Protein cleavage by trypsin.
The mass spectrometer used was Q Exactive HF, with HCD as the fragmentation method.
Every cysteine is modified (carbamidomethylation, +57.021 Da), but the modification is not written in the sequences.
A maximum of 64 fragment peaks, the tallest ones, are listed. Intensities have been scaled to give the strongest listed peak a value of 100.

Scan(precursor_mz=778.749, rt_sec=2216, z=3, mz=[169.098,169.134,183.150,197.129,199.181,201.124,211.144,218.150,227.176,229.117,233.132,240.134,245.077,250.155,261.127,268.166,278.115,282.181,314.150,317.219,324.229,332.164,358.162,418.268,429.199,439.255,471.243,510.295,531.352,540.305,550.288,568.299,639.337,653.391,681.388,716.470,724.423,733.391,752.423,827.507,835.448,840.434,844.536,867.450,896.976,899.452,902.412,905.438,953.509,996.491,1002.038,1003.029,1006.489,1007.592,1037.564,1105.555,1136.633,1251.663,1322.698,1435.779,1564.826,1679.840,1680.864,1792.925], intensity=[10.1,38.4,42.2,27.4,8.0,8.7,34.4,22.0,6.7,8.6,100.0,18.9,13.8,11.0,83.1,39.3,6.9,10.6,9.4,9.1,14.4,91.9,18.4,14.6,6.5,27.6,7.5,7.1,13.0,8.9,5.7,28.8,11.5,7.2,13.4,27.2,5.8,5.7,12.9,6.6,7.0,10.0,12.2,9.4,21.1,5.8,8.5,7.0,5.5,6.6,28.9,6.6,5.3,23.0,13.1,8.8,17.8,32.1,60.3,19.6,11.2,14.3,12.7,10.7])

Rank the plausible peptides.
1. M[Oxidation]IAPILDEIADEYQGKLTVAK	0.99

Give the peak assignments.
233.13 is a2, 332.16 is b3, 261.13 is b2, 1322.70 is y12, 183.15 is int PI-CO, 268.17 is b3-CH4SO, 211.14 is int PI, 1251.66 is y11, 1002.04 is y18++, 568.30 is int PILDE, 439.26 is int PILD, 197.13 is b2-CH4SO, 716.47 is y7, 1007.59 is y9, 218.15 is y2, 896.98 is y16++, 1435.78 is y13, 358.16 is int LDE, 1136.63 is y10, 418.27 is y4, 324.23 is int PIL, 1679.84 is y15, 245.08 is int DE, 681.39 is int PILDEI, 1037.56 is y19++, 531.35 is y5, 844.54 is y8, 1564.83 is y14, 1792.93 is y16, 282.18 is int IAP, 169.10 is int AP, 840.43 is y15++, 314.15 is b3-H2O, 317.22 is y3, 201.12 is y2-NH3, 229.12 is int LD, 199.18 is int IL-CO, 471.24 is int ILDE, 227.18 is int IL, 827.51 is y8-NH3, 429.20 is int DEIA, 899.45 is b8, 953.51 is y17++